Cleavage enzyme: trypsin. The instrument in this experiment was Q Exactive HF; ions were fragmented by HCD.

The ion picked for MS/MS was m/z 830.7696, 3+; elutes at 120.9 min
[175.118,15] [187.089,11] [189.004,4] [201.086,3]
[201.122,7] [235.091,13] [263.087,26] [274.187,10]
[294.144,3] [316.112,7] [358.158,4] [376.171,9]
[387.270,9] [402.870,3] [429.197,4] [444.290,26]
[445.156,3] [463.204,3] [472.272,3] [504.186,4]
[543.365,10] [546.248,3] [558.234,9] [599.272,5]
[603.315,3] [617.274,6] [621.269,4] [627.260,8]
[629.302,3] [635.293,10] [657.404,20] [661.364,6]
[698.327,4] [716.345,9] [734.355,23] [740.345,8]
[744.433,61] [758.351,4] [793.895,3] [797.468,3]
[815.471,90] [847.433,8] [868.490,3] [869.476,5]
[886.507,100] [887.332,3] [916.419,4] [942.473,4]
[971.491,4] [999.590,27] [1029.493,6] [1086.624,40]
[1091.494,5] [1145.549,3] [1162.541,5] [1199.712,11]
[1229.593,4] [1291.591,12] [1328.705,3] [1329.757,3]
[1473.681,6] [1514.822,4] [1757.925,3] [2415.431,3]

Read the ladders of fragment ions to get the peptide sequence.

Given a precursor m/z of 830.7696 and a charge of 3+, the neutral mass equals 2489.287 Da.

We read the y series from the C-terminus, starting from water plus a proton (19.018):
y1 175.118: +156.100 = R
y2 274.187: +99.069 = V
y3 387.270: +113.083 = L/I
y4 444.290: +57.020 = G
y5 543.365: +99.075 = V
y6 657.404: +114.039 = N
y7 744.433: +87.029 = S
y8 815.471: +71.038 = A
y9 886.507: +71.036 = A
y10 999.590: +113.083 = L/I
y11 1086.624: +87.034 = S
y12 1199.712: +113.088 = L/I
y? 1514.822: +315.110 = a gap (could be E + W, in either order)
Mass difference, last y ion to MH+: 975.47 = an unassigned stretch

Here is the b series, read from the N-terminus and starting from a proton (1.007):
b2 263.087: +262.080 = a gap (could be D + F, or D + M(+15.99), or M + M, in either order)
b3 376.171: +113.084 = L/I
b4 463.204: +87.033 = S
b6 635.293: +172.089 = a gap (could be A + T, in either order)
b7 734.355: +99.062 = V
b8 847.433: +113.078 = L/I
b10 1091.494: +244.061 = a gap (could be D + E, in either order)
b11 1162.541: +71.047 = A
b12 1291.591: +129.050 = E

b 847.433 plus y 1514.822 differs from the neutral mass plus two protons by 129.05 = E
b 1091.494 plus y 1514.822 differs from the neutral mass plus two protons by 115.01 = D

So far the sequence reads [262.080]LS[172.089]VLEDAELSLAASNVGLVR, with masses in place of the unread parts. Read L as L or I.

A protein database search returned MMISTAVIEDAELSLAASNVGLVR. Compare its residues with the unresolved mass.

262.080: MM, 262.081 by calculation
172.089: TA, 172.085 by calculation
The peptide's calculated mass is 2489.287 Da.

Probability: 99%
Matched peaks: 886.51 is y9, 815.47 is y8, 744.43 is y7, 1086.62 is y11, 999.59 is y10, 263.09 is b2, 444.29 is y4, 734.36 is b7, 657.40 is y6, 175.12 is y1, 235.09 is a2, 1291.59 is b12, 1199.71 is y12, 543.37 is y5, 635.29 is b6, 274.19 is y2, 376.17 is b3, 387.27 is y3, 716.35 is b7-H2O, 847.43 is b8, 316.11 is int(EDA), 201.12 is int(IS), 1473.68 is b14-H2O, 617.27 is b6-H2O, 869.48 is y9-NH3, 1091.49 is b10, 1162.54 is b11, 358.16 is b3-H2O, 1514.82 is y15, 429.20 is int(IEDA), 463.20 is b4, 445.16 is int(EDAE), 201.09 is int(AE), 797.47 is y8-H2O, 868.49 is y9-H2O, 546.25 is b5-H2O